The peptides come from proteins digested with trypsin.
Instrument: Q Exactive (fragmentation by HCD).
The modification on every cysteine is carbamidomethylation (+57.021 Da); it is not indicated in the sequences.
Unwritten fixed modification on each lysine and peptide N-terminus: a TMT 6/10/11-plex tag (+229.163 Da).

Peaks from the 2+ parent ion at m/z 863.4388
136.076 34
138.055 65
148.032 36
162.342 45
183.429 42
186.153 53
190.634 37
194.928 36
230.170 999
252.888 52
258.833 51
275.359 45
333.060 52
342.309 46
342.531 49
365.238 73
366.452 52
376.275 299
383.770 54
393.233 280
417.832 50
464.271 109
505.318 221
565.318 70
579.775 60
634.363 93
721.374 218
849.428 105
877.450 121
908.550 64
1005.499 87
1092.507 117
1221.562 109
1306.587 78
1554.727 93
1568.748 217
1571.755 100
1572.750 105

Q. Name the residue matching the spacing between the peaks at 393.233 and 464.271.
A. Taking the difference yields 71.038, in agreement with alanine (A), residue mass 71.037.

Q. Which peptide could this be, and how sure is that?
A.
- YAEQQNEEEK (0.99)

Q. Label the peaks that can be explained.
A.
y(1) +K: 376.275
y(2) +E: 505.318
y(3) +E: 634.363
y(5) +NE: 877.450
y(6) +Q: 1005.499
b(1) +Y: 393.233
b(2) +A: 464.271
b(4) +EQ: 721.374
b(5) +Q: 849.428
b(7) +NE: 1092.507
b(8) +E: 1221.562
a(1): 365.238
a(3): 565.318
imm Y: 136.076
whole tag: 230.170

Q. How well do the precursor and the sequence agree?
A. By calculation the m/z is 863.4384, which means an error of +0.4 ppm.

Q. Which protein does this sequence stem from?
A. ATP-dependent RNA helicase DHX29 (DHX29, Q7Z478), residues 236 to 245.

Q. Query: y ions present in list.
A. y1, y2, y3, y5 and y6.